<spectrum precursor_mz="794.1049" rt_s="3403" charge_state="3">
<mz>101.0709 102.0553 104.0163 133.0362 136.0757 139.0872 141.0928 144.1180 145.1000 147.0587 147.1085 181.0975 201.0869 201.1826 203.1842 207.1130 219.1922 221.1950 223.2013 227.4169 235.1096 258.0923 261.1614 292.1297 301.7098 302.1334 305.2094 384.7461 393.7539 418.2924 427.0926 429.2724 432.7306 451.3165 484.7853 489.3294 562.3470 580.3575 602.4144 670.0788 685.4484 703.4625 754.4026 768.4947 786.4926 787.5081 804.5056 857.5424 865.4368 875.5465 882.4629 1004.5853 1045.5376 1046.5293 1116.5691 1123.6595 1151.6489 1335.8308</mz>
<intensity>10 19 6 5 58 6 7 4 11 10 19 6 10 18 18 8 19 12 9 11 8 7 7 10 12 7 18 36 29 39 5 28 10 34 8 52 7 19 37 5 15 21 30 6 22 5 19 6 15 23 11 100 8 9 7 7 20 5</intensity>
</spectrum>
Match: (+304.21)-LALTTAEFLAYQC(+71.04)EK(+304.21)
Posterior probability: 0.90
Next best: -
PTMs: an iTRAQ 8-plex tag on the N-terminus, propionamide on C13 and an iTRAQ 8-plex tag on K15; Monoisotopic mass: 2379.2969 Da; Matched intensity: 65%; Backbone bonds with an ion: 14 of 14
Interpreted peaks:
- 451.3165: y1
- 580.3575: y2
- 754.4026: y3
- 882.4629: y4
- 1045.5376: y5
- 1116.5691: y6
- 418.2924: b1
- 489.3294: b2
- 602.4144: b3
- 703.4625: b4
- 804.5056: b5
- 875.5465: b6
- 1004.5853: b7
- 1151.6489: b8
- 562.3470: y2-H2O
- 865.4368: y4-NH3
- 432.7306: y4-H2O(2+)
- 685.4484: b4-H2O
- 786.4926: b5-H2O
- 857.5424: b6-H2O
- 1123.6595: a8
- 201.0869: int. AE
- 292.1297: int. YQ
- 302.1334: int. TAE
- 101.0709: imm. Q
- 102.0553: imm. E
- 136.0757: imm. Y
- 305.2094: intact tag

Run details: The sample comes from Capra hircus. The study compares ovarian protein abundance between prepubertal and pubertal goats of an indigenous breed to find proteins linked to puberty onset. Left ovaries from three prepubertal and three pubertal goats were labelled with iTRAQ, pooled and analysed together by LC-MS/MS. The sample: strain: Anhui white goat; material: ovary; itraq mix: prepubertal and pubertal ovaries. Digested with trypsin. Data were collected on Q Exactive HF.